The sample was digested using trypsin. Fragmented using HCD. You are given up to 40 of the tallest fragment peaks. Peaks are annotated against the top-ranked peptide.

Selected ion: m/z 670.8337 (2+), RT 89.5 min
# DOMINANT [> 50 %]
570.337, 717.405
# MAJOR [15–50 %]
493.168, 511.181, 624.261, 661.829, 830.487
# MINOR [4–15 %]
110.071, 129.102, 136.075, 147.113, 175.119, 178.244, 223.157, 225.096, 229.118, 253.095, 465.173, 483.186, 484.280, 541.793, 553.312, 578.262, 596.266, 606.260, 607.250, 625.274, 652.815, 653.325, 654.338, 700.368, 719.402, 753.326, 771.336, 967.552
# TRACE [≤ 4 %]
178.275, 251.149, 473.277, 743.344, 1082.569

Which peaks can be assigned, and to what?
mz,ion
110.071,immonium H
175.119,y1+
223.157,HI-CO internal
251.149,HI internal
253.095,DH internal
473.277,y4+
483.186,a4+
484.280,y8++
493.168,b4-H2O+
511.181,b4+
541.793,y9++
553.312,y5-NH3+
570.337,y5+
596.266,a5+
606.260,b5-H2O+
624.261,b5+
661.829,p-H2O++
700.368,y6-NH3+
717.405,y6+
753.326,b6-H2O+
771.336,b6+
830.487,y7+
967.552,y8+
1082.569,y9+

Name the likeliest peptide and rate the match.
#1 EEDHIFPANLR, 99%

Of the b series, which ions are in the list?
b4, b5 and b6.

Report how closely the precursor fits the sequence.
Calc. m/z 670.8333, error +0.6 ppm.

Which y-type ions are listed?
y1, y4, y5, y6, y7, y8 and y9.